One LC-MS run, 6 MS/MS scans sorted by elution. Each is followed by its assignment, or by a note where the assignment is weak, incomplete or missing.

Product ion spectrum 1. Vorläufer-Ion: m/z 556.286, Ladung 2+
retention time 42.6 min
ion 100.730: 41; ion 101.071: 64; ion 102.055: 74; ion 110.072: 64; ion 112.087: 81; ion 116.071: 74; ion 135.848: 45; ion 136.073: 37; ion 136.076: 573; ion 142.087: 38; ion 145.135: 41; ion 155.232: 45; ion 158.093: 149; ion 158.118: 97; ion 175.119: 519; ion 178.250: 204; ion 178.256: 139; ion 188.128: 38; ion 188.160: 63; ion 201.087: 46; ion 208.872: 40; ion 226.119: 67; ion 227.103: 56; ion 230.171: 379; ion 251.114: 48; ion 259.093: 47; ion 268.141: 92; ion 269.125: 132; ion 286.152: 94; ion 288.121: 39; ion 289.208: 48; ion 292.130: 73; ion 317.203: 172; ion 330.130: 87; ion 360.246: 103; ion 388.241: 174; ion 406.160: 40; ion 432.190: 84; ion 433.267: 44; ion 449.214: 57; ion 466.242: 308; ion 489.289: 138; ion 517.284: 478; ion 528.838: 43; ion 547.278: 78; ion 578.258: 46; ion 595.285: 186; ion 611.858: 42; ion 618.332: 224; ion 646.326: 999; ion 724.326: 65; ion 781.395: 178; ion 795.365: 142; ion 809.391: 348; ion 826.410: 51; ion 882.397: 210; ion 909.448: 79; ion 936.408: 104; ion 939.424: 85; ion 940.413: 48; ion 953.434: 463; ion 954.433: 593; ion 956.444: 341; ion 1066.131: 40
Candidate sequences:
* [+229.1629]-SAEEYQR: 0.99
Modifications: a TMT 6/10/11-plex tag on the N-terminus | Matched intensity: 62% | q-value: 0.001 | Protein's organism: Desulfitobacterium hafniense | Observed mass: 1110.557 Da
Explained peaks: Imm-Q at 101.07 | Imm-E at 102.06 | Imm-R-NH3 at 112.09 | Imm-Y at 136.08 | y1-NH3 at 158.09 | y1 at 175.12 | int AE at 201.09 | whole tag at 230.17 | int EE at 259.09 | y2-NH3 at 286.15 | a1 at 289.21 | int YQ at 292.13 | b1 at 317.20 | int AEE at 330.13 | a2 at 360.25 | b2 at 388.24 | y3-NH3 at 449.21 | y3 at 466.24 | a3 at 489.29 | b3 at 517.28 | parent-H2O++ at 547.28 | y4-NH3 at 578.26 | y4 at 595.29 | a4 at 618.33 | b4 at 646.33 | y5 at 724.33 | a5 at 781.40 | y6 at 795.37 | b5 at 809.39

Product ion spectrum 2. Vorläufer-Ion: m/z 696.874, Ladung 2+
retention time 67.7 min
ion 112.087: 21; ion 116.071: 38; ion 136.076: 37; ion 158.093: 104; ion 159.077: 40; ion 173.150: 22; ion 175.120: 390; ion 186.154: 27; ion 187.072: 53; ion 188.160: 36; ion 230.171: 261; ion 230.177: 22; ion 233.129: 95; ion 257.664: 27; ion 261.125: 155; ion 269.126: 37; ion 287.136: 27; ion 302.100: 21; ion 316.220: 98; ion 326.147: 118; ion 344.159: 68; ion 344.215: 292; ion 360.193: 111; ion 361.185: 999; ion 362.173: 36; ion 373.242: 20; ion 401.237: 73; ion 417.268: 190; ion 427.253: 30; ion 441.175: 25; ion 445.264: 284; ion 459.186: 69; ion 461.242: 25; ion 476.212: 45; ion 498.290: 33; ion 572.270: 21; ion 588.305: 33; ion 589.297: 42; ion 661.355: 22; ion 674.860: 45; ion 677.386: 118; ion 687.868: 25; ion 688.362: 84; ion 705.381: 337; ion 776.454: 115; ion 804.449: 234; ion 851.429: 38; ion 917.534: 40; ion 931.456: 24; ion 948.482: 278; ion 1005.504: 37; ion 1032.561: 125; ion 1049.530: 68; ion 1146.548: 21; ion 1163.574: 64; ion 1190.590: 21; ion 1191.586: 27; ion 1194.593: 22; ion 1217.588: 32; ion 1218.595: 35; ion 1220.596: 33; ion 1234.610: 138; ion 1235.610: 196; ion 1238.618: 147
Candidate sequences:
* [+229.1629]-NTPYVIDGER: 0.99
Modifications: a TMT 6/10/11-plex tag on the N-terminus | Matched intensity: 79% | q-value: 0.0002 | Protein's organism: Desulfitobacterium hafniense | Observed mass: 1391.733 Da
Explained peaks: Imm-R-NH3 at 112.09 | Imm-Y at 136.08 | y1-NH3 at 158.09 | int GE-CO at 159.08 | y1 at 175.12 | int GE at 187.07 | whole tag at 230.17 | int PY-CO at 233.13 | int PY at 261.13 | y2-NH3 at 287.14 | int DGE at 302.10 | a1 at 316.22 | y3-NH3 at 344.16 | b1 at 344.22 | int PYV at 360.19 | y3 at 361.19 | int TPY at 362.17 | a2 at 417.27 | b2-H2O at 427.25 | b2 at 445.26 | y4-NH3 at 459.19 | int TPYV at 461.24 | y4 at 476.21 | y5-NH3 at 572.27 | int PYVID at 588.31 | y5 at 589.30 | a4 at 677.39 | parent-H2O++ at 687.87 | y6 at 688.36 | b4 at 705.38 | a5 at 776.45 | b5 at 804.45 | y7 at 851.43 | b6 at 917.53 | y8-NH3 at 931.46 | y8 at 948.48 | b7 at 1032.56 | y9 at 1049.53

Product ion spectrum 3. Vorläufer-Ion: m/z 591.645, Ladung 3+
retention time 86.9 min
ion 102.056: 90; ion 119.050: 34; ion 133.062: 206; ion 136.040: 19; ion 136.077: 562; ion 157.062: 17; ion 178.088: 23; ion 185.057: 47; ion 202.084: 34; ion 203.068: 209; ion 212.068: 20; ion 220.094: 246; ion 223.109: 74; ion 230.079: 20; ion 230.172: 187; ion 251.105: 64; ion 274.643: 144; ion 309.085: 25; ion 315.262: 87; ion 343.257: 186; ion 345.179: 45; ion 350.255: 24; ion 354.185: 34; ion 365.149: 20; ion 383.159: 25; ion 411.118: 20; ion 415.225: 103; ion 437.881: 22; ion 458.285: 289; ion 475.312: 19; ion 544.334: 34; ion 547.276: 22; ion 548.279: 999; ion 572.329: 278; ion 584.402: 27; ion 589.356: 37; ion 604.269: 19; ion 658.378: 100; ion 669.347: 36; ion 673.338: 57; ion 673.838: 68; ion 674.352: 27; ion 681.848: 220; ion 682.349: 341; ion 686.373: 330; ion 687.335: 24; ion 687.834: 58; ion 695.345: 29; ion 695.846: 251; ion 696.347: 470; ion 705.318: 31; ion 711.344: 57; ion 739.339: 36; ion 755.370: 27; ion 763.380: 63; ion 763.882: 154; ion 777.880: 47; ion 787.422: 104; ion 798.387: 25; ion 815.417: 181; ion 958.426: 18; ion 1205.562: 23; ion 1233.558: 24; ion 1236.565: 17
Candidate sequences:
* [+229.1629]-AILGM[+15.9949]M[+15.9949]TVEEVYR: 0.60
* anything else: 0.40
Observed mass: 1771.913 Da
Explained peaks: Imm-E at 102.06 | Imm-Y at 136.08 | whole tag at 230.17 | y4-H2O++ at 274.64 | y4-H2O at 548.28 | b4 at 584.40 | y5 at 695.35

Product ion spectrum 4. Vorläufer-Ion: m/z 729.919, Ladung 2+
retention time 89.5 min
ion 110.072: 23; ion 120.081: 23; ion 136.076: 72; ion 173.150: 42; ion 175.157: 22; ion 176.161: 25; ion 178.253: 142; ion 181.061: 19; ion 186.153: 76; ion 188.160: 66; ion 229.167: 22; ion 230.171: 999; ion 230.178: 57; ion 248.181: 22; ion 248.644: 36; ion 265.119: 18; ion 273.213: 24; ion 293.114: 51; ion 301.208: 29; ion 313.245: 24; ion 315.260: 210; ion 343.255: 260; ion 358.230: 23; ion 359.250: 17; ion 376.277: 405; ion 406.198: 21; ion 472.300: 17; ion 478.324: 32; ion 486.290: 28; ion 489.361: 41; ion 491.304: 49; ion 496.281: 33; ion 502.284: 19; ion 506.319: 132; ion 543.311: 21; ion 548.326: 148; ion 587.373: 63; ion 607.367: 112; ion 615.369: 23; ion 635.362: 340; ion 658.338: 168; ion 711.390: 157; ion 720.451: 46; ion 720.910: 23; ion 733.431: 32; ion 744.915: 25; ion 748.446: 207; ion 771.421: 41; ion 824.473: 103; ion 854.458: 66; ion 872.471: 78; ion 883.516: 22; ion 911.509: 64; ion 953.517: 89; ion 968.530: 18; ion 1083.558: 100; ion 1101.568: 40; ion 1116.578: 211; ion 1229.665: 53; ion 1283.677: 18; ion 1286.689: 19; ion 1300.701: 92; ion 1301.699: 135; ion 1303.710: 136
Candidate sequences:
* [+229.1629]-IYELYGDK[+229.1629]: 0.99
Modifications: a TMT 6/10/11-plex tag on the N-terminus and a TMT 6/10/11-plex tag on K8 | Matched intensity: 68% | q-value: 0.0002 | Protein's organism: Desulfitobacterium hafniense | Observed mass: 1457.823 Da
Explained peaks: Imm-Y at 136.08 | whole tag at 230.17 | int YE-CO at 265.12 | int YE at 293.11 | a1 at 315.26 | b1 at 343.26 | y1-NH3 at 359.25 | y1 at 376.28 | int YEL at 406.20 | a2 at 478.32 | y2 at 491.30 | b2 at 506.32 | y3 at 548.33 | a3 at 607.37 | b3 at 635.36 | y4 at 711.39 | a4 at 720.45 | parent-H2O++ at 720.91 | b4 at 748.45 | y5 at 824.47 | a5 at 883.52 | b5 at 911.51 | y6 at 953.52 | b6 at 968.53 | b7 at 1083.56 | y7 at 1116.58

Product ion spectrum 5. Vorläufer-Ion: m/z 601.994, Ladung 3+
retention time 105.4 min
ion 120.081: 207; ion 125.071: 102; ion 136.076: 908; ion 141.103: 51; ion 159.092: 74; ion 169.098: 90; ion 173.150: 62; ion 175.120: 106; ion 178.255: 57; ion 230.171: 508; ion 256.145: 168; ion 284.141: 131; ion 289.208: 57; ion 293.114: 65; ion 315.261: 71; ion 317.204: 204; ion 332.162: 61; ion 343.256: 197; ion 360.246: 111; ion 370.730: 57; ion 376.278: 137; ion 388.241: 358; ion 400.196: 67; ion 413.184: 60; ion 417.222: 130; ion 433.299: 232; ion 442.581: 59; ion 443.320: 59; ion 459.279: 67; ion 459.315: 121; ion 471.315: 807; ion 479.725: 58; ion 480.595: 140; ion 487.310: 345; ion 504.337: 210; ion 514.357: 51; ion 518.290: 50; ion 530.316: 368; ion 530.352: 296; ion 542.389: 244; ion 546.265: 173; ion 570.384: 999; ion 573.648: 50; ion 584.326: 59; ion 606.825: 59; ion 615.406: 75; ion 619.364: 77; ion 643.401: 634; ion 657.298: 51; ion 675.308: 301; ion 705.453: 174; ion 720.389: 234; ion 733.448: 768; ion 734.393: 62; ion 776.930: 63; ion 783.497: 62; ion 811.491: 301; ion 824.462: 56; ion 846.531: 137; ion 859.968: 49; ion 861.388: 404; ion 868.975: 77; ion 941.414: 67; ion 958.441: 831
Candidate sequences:
* [+229.1629]-LQVYIPWEENQR: 0.99
Modifications: a TMT 6/10/11-plex tag on the N-terminus | Matched intensity: 58% | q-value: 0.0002 | Protein's organism: Desulfitobacterium hafniense | Observed mass: 1802.960 Da
Explained peaks: Imm-Y at 136.08 | Imm-W at 159.09 | y1 at 175.12 | whole tag at 230.17 | int PW-CO at 256.15 | int PW at 284.14 | a1 at 315.26 | b1 at 343.26 | y3-NH3 at 400.20 | int PWE at 413.18 | y3 at 417.22 | a2 at 443.32 | b2 at 471.32 | y7++ at 479.73 | a3 at 542.39 | y4 at 546.27 | b3 at 570.38 | y5-H2O at 657.30 | y5 at 675.31 | a4 at 705.45 | b4 at 733.45 | b5 at 846.53 | y6 at 861.39 | y7-NH3 at 941.41 | y7 at 958.44

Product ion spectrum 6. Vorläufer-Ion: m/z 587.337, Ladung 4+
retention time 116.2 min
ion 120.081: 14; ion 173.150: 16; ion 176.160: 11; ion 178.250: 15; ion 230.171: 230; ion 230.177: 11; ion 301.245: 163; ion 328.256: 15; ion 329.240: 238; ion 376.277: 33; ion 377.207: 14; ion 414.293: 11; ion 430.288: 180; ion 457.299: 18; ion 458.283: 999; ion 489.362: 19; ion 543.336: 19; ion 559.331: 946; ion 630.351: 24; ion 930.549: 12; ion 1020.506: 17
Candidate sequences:
* [+229.1629]-M[+15.9949]PGVFENILGIPSEQLK[+229.1629]: 0.90
Modifications: a TMT 6/10/11-plex tag on the N-terminus, oxidation on M1 and a TMT 6/10/11-plex tag on K17 | Matched intensity: 12% | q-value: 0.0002 | Protein's organism: Desulfitobacterium hafniense | Observed mass: 2345.319 Da
Explained peaks: Imm-F at 120.08 | whole tag at 230.17 | y1 at 376.28 | b1 at 377.21 | y2 at 489.36 | b4 at 630.35 | y6 at 930.55 | b7 at 1020.51

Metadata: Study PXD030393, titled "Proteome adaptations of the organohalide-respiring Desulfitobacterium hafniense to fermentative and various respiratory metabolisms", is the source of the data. This one is from Desulfitobacterium hafniense DCB-2. The protease used was trypsin. Mass spectrometer Orbitrap Fusion Lumos, fragmentation HCD.